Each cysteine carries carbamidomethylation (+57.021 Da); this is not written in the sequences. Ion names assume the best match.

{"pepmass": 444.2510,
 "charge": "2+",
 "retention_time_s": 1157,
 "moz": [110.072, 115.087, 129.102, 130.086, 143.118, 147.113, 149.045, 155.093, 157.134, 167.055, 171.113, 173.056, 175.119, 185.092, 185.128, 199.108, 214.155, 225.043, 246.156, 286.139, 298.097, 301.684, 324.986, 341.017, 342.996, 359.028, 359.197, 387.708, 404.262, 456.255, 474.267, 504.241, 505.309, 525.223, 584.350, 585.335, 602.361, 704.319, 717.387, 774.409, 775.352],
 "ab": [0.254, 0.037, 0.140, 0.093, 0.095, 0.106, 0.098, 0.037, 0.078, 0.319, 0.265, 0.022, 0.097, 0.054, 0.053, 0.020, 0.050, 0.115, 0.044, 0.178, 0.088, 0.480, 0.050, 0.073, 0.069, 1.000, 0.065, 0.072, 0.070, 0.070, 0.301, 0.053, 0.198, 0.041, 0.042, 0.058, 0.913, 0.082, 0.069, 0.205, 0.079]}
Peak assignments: 147.113 = y1+ +K, 404.262 = y3+ +TR, 505.309 = y4+ +T, 602.361 = y5+ +P, 301.684 = y5++, 717.387 = y6+ +D, 359.197 = y6++, 774.409 = y7+ +G, 387.708 = y7++, 171.113 = b2+ +LG, 286.139 = b3+ +D, 129.102 = y1-H2O+, 130.086 = y1-NH3+, 584.350 = y5-H2O+, 585.335 = y5-NH3+, 143.118 = a2+, 173.056 = int GD, 199.108 = int PT, 456.255 = int PTTR
Candidate sequences:
* LGDPTTRK, very high
Modified residues: none
Formula: C37H66N12O13
Explained intensity: 51%
Bond coverage: 6 of 7
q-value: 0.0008
From protein: Photosystem II CP47 reaction center protein (psbB, P31094)
Residues: 498-505
Measured neutral mass: 886.487 Da

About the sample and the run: Sample origin: Synechococcus elongatus PCC 7942 = FACHB-805. Recorded for this sample: strain: PCC 7942; material: isolated thylakoid membranes; genotype: wild type; medium: BG11; treatment: growth light (40 µmol photons m-2 s-1); time: 14 days. Digestion: trypsin. Mass spectrometer used: Q Exactive.